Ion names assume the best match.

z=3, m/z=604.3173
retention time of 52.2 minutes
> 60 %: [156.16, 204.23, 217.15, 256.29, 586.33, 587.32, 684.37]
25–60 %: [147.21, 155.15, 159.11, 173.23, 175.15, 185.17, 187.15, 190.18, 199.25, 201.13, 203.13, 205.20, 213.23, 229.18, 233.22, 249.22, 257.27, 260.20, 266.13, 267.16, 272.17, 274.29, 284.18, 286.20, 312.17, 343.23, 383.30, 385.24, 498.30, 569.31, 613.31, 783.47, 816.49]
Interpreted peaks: [(156.16, "y1"), (284.18, "y2"), (385.24, "y3"), (498.30, "y4"), (613.31, "y5"), (684.37, "y6"), (783.47, "y7"), (187.15, "b2"), (286.20, "b3"), (816.49, "b8"), (266.13, "y2-H2O"), (159.11, "a2")]
Candidate: ADVMQSLAVLVADLTQH
Confidence in the match: 99%
Modified residues: none | Chemical formula: C78H131N21O26S | Theoretical neutral mass: 1809.9295 Da | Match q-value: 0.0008 | From protein: Carboxypeptidase (410451, A0A7M7M5C7) | Organism: Apis mellifera | Neutral mass: 1809.930 Da | Specificity: one end was not made by the enzyme | Order not fixed by the main ion series: A1-D2, M4-A8, V9-L10

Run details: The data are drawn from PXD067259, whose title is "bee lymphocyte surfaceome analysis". Species of origin: Apis mellifera. Sample details: material: hemocytes; extract: cell-surface tryptic shaving peptides. Proteins were cut into peptides with trypsin. Instrument = Orbitrap Exploris 240; fragmentation = HCD. Fragment masses are of low resolution, good to about 0.5 m/z.